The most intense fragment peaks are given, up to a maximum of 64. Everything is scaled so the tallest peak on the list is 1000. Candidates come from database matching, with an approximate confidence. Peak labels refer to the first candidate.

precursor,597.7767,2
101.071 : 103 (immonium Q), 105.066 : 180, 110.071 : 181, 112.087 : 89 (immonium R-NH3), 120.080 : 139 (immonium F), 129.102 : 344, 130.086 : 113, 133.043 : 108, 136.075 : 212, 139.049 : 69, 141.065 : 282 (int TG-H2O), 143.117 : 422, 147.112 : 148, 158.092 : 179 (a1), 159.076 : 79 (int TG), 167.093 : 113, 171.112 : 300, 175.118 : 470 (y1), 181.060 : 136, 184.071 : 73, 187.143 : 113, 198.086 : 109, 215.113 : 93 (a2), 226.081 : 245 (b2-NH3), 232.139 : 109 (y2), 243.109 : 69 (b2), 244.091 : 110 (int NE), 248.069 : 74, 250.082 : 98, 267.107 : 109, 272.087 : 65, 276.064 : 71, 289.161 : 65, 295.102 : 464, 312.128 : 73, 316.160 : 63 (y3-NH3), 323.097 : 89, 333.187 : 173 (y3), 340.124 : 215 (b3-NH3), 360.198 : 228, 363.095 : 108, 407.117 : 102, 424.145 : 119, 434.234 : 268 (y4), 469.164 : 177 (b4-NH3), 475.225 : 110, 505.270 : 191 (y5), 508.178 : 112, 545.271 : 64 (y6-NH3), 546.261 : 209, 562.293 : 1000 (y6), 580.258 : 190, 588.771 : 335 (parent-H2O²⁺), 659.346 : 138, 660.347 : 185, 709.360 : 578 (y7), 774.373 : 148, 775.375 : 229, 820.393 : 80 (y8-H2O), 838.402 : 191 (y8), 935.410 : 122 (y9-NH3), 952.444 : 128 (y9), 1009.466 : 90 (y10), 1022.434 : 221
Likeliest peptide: (+57.02)-QGNEFGATTGR (0.85)
Formula: C48H75N17O19 | Calculated mass: 1193.5425 Da | Error: -3.1 ppm | Explained intensity: 49% | Bond coverage: 10 of 10 | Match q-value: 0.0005 | Observed mass: 1193.539 Da | Order not shown by the fragments: none

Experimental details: The peptides come from proteins digested with trypsin. Setup: Q Exactive HF, HCD.